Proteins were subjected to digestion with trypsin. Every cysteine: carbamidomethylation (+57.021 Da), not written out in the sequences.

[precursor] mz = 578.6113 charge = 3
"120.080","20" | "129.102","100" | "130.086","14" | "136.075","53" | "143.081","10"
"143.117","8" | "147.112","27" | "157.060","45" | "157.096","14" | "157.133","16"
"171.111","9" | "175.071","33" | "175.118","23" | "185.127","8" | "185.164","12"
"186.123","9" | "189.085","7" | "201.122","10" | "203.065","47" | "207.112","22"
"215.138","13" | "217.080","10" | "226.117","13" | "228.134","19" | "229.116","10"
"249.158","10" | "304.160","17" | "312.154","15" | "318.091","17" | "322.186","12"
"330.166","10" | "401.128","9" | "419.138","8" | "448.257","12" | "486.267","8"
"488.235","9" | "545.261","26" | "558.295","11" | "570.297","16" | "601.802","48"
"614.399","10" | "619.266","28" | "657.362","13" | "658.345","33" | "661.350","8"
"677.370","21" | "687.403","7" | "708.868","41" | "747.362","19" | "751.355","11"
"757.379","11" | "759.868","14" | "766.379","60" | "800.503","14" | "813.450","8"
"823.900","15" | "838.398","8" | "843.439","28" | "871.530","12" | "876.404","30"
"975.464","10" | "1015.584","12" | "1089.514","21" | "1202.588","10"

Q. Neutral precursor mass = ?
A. In daltons, 1732.812, from (m/z − 1.00728) × 3.

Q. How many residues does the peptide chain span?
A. Its length is 15 residues.

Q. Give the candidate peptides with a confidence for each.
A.
#1 SDDTLLNVEKGEEER | 0.99

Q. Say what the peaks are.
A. {"766.379": "y13++", "601.802": "y10++", "203.065": "b2", "708.868": "y12++", "175.071": "a2", "658.345": "y11++", "876.404": "y7", "619.266": "y5", "545.261": "y9++", "175.118": "y1", "1089.514": "y9", "228.134": "int(LN)", "747.362": "y6", "304.160": "y2", "318.091": "b3", "312.154": "int(DTL-H2O)", "823.900": "y14++", "215.138": "int(TL)", "757.379": "y13-H2O++", "330.166": "int(DTL)", "229.116": "int(VE)", "217.080": "int(DT)", "975.464": "y8", "1202.588": "y10", "201.122": "int(VE-CO)", "401.128": "b4-H2O", "186.123": "int(KG)", "488.235": "y8++", "419.138": "b4", "189.085": "int(DT-CO)"}